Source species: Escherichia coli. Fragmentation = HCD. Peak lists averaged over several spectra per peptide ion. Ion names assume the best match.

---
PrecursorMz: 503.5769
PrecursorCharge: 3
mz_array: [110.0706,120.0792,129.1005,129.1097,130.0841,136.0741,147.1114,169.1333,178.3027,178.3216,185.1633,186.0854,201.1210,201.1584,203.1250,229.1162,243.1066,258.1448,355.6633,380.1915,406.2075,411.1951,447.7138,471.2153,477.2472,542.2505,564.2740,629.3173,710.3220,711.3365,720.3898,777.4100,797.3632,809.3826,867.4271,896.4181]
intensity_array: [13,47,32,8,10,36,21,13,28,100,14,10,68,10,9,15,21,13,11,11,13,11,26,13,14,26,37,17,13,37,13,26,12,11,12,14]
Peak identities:
mz,ion
147.1114,y1
406.2075,y3
477.2472,y4
564.2740,y5
711.3365,y6
896.4181,y8
229.1162,b2
471.2153,b4
542.2505,b5
129.1005,y1-H2O
130.0841,y1-NH3
258.1448,y2-NH3
411.1951,y7-H2O²⁺
201.1210,a2
186.0854,int(GQ)
243.1066,int(NQ)
120.0792,imm F
Peptide: DINQAAGQFSAMQK
Certainty: 99%
Other contenders: n/a
Mods: none | Monoisotopic mass: 1507.7089 Da | Intensity explained: 51% | Protein: Putative glutamate--cysteine ligase 2 (ybdK, P77213) | Location: 68-81 | Order taken from the database: D1-I2, N3-Q4, G7-Q8, M12-Q13